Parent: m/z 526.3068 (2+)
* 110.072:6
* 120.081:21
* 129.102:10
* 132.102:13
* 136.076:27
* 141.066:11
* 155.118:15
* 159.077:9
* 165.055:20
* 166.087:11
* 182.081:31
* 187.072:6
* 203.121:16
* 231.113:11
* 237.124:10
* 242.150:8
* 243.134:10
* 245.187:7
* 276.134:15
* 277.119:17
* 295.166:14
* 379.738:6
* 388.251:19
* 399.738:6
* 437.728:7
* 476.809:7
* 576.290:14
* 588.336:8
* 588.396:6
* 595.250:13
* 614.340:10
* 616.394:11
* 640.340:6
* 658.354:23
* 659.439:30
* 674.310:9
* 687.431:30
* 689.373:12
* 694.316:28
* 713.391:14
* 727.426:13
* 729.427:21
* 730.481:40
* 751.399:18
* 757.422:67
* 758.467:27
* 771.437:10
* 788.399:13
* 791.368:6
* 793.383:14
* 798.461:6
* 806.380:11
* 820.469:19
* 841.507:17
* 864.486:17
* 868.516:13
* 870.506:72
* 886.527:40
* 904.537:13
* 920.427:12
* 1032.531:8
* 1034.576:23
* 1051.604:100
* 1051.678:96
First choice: RFKALAAQF
Confidence: 90%
Other contenders: none in contention
Modifications: none; Calculated mass: 1050.5974 Da; Share of listed intensity explained: 27%; From protein: Meiosis regulator and mRNA stability factor 1 (MARF1, Q9Y4F3); Position in protein: 1335-1343; Neutral mass: 1050.599 Da; Order not shown by the fragments: R1-L5
Peaks accounted for:
* 110.072:6 n/a
* 120.081:21 immonium F
* 129.102:10 n/a
* 132.102:13 n/a
* 136.076:27 n/a
* 141.066:11 n/a
* 155.118:15 n/a
* 159.077:9 n/a
* 165.055:20 n/a
* 166.087:11 y_1
* 182.081:31 n/a
* 187.072:6 n/a
* 203.121:16 n/a
* 231.113:11 n/a
* 237.124:10 n/a
* 242.150:8 n/a
* 243.134:10 n/a
* 245.187:7 n/a
* 276.134:15 y_2-H2O
* 277.119:17 y_2-NH3
* 295.166:14 n/a
* 379.738:6 b_7 2+
* 388.251:19 n/a
* 399.738:6 n/a
* 437.728:7 n/a
* 476.809:7 n/a
* 576.290:14 n/a
* 588.336:8 n/a
* 588.396:6 a_5
* 595.250:13 n/a
* 614.340:10 n/a
* 616.394:11 b_5
* 640.340:6 n/a
* 658.354:23 n/a
* 659.439:30 a_6
* 674.310:9 n/a
* 687.431:30 b_6
* 689.373:12 n/a
* 694.316:28 n/a
* 713.391:14 n/a
* 727.426:13 n/a
* 729.427:21 n/a
* 730.481:40 n/a
* 751.399:18 n/a
* 757.422:67 n/a
* 758.467:27 b_7
* 771.437:10 n/a
* 788.399:13 n/a
* 791.368:6 n/a
* 793.383:14 n/a
* 798.461:6 n/a
* 806.380:11 n/a
* 820.469:19 n/a
* 841.507:17 n/a
* 864.486:17 n/a
* 868.516:13 b_8-H2O
* 870.506:72 n/a
* 886.527:40 b_8
* 904.537:13 n/a
* 920.427:12 n/a
* 1032.531:8 n/a
* 1034.576:23 n/a
* 1051.604:100 parent
* 1051.678:96 n/a

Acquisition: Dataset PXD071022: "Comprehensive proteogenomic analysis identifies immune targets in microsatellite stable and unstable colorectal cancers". Sampled organism(s): Homo sapiens. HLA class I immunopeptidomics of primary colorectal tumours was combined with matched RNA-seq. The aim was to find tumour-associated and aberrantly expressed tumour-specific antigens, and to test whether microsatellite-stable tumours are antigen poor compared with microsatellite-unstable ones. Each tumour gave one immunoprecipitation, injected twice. The sample: material: primary tumor tissue (large intestine); clinical group: colorectal adenocarcinoma; extract: HLA class I peptides (W6/32 immunoprecipitation). The peptides were measured without protease digestion. Instrument | Orbitrap Ascend.